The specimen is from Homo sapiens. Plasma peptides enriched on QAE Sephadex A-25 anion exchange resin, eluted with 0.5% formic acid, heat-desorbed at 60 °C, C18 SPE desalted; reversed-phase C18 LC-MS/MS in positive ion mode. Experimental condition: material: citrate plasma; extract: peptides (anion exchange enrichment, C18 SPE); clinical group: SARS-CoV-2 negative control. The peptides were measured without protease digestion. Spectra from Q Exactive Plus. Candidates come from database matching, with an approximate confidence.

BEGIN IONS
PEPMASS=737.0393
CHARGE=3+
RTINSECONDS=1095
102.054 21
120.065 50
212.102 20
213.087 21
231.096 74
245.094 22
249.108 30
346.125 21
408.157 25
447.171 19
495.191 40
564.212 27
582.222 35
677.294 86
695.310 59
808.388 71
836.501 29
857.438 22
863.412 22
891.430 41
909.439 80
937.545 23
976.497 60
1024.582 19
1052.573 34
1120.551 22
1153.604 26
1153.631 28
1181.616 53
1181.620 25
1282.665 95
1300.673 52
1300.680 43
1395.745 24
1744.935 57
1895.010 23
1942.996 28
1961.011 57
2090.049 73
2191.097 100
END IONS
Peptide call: SPM[Oxidation]YSIITPNILRLESEET (prob. 98%)
Molecular formula: C96H157N23O34S
Share of listed intensity explained: 72%
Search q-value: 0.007
Protein: Complement C3 (C3, P01024)
Protein positions: 23-41
Observed mass: 2208.096 Da
Residues whose order the peaks leave open: S1-Y4, P9-N10, R13-E15, S16-E17
Assignments: 1282.665: y11-H2O, 677.294: b6-H2O, 909.439: b8, 231.096: y2-H2O, 2090.049: b18, 808.388: b7, 976.497: y8, 695.310: b6, 1744.935: b15, 1961.011: b17, 1300.673: y11, 120.065: y1, 891.430: b8-H2O, 495.191: b4, 582.222: b5, 249.108: y2, 1942.996: b17-H2O, 564.212: b5-H2O, 408.157: PM[Oxidation]Y internal, 245.094: PM[Oxidation] internal, 863.412: y7, 1120.551: b10, 102.054: y1-H2O, 346.125: ESE internal, 212.102: PN internal, 447.171: y4-H2O